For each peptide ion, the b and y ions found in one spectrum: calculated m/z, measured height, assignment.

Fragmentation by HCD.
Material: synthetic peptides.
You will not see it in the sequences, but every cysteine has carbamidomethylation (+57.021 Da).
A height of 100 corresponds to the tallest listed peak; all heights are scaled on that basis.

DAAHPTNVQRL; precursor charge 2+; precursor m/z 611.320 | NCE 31
BEGIN PEAKS
187.07 4 (b2)
258.11 1 (b3)
288.20 1 (y2)
395.17 22 (b4)
414.24 4 (y7^2)
416.26 1 (y3)
482.77 12 (y8^2)
515.33 1 (y4)
518.29 2 (y9^2)
545.77 2 (b10^2)
553.81 4 (y10^2)
629.37 2 (y5)
707.31 1 (b7)
730.42 6 (y6)
806.38 1 (b8)
827.47 100 (y7)
964.53 5 (y8)
1035.57 1 (y9)
END PEAKS

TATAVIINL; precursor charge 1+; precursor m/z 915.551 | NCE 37
BEGIN PEAKS
132.10 8 (y1)
173.09 77 (b2)
246.14 19 (y2)
274.14 45 (b3)
345.18 100 (b4)
444.25 65 (b5)
END PEAKS

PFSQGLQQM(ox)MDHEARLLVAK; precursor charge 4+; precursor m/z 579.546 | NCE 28
BEGIN PEAKS
147.11 52 (y1)
159.11 3 (y3^2)
218.15 14 (y2)
245.13 61 (b2)
317.22 10 (y3)
332.16 25 (b3)
346.21 4 (y9^3)
385.77 34 (y7^2)
460.22 25 (b4)
477.25 11 (y12^3)
517.24 93 (b5)
518.82 44 (y9^2)
519.93 10 (y13^3)
562.62 14 (y14^3)
576.33 45 (y10^2)
600.31 14 (y15^3)
619.32 28 (y16^3)
630.32 60 (b6)
641.85 92 (y11^2)
662.01 20 (y17^3)
691.02 69 (y18^3)
700.01 14 (b18^3)
715.37 100 (y12^2)
723.69 28 (b19^3)
740.04 37 (y19^3)
758.38 19 (b7)
779.40 79 (y13^2)
886.44 11 (b8)
899.97 5 (y15^2)
928.48 67 (y16^2)
1036.63 9 (y9)
END PEAKS

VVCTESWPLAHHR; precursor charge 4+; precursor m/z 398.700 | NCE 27
BEGIN PEAKS
156.59 1 (y2^2)
175.12 13 (y1)
199.14 12 (b2)
225.12 2 (y3^2)
244.14 9 (y6^3)
260.64 7 (y4^2)
312.18 10 (y2)
317.18 9 (y5^2)
359.17 9 (b3)
365.71 100 (y6^2)
449.24 12 (y3)
458.75 8 (y7^2)
460.22 2 (b4)
502.26 6 (y8^2)
520.27 40 (y4)
633.36 16 (y5)
676.30 2 (b6)
730.41 20 (y6)
END PEAKS

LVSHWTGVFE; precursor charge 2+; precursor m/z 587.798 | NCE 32
BEGIN PEAKS
148.06 67 (y1)
213.16 5 (b2)
295.13 100 (y2)
391.20 1 (b7^2)
437.25 13 (b4)
623.33 16 (b5)
724.38 10 (b6)
781.40 46 (b7)
875.40 1 (y7)
880.47 64 (b8)
962.44 4 (y8)
1027.54 8 (b9)
1061.51 1 (y9)
END PEAKS

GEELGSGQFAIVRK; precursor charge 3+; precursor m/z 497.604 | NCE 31
BEGIN PEAKS
147.11 11 (y1)
187.07 58 (b2)
303.21 8 (y2)
316.11 26 (b3)
367.24 4 (y6^2)
402.28 14 (y3)
459.78 14 (y8^2)
503.30 23 (y9^2)
515.37 14 (y4)
531.81 100 (y10^2)
573.25 3 (b6)
586.40 24 (y5)
588.35 51 (y11^2)
652.87 31 (y12^2)
717.39 5 (y13^2)
733.47 21 (y6)
918.55 7 (y8)
1005.58 3 (y9)
1062.61 11 (y10)
END PEAKS